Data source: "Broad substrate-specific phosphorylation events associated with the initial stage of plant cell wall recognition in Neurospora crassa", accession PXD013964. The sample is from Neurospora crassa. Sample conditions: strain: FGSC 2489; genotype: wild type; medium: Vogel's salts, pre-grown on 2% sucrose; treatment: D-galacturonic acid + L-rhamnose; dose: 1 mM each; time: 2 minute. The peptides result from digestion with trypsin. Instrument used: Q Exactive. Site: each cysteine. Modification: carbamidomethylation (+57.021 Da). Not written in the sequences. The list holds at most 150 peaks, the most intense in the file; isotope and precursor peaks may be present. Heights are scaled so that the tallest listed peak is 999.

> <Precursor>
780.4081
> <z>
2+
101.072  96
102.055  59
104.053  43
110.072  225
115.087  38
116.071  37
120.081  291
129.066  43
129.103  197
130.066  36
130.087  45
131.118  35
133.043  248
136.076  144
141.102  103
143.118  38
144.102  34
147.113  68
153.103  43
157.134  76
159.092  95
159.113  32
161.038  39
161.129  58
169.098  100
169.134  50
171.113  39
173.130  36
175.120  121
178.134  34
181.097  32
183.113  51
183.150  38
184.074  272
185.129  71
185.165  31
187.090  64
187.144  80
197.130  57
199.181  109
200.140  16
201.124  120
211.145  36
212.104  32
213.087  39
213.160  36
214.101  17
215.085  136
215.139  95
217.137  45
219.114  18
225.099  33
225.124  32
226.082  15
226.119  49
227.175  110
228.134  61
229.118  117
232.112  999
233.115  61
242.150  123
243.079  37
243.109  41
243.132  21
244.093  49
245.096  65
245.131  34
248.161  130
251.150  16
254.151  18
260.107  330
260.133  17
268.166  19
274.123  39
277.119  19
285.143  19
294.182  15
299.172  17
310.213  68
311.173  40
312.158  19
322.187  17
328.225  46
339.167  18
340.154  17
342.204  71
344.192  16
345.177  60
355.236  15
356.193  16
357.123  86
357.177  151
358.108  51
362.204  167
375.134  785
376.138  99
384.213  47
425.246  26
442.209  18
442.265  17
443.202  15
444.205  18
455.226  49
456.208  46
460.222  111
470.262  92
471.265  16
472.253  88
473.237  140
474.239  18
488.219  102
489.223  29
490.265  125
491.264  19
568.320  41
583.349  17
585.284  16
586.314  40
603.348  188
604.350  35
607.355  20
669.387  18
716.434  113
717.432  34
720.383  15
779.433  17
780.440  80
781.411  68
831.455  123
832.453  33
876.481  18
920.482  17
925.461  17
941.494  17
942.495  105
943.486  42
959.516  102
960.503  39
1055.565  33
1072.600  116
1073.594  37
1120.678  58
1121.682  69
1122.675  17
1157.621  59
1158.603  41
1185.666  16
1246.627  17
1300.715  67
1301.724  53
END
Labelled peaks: none made
Best candidate: no peptide assigned